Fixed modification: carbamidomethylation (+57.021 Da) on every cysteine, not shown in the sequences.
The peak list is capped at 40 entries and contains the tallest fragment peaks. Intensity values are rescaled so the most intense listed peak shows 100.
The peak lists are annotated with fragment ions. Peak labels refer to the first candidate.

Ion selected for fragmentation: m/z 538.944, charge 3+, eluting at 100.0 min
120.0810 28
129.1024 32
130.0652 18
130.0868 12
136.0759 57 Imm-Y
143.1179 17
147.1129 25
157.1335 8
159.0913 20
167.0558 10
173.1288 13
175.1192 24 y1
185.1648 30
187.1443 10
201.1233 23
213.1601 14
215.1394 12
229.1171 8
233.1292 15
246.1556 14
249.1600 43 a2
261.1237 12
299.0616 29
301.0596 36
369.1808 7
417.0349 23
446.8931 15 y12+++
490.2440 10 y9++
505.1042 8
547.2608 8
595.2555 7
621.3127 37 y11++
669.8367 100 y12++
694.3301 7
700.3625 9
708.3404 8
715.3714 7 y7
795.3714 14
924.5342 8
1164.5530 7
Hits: {"YLPYVIEPSLGADR with a sodium ion in place of a proton (+21.982 Da) (unlocalised)": "20%", "YIPYVIEPSLGADR with a sodium ion in place of a proton (+21.982 Da) (unlocalised)": "20%", "LVCDARSPHSSTGVK with an M+1 precursor": "5%"}

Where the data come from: Proteolysis was carried out with trypsin.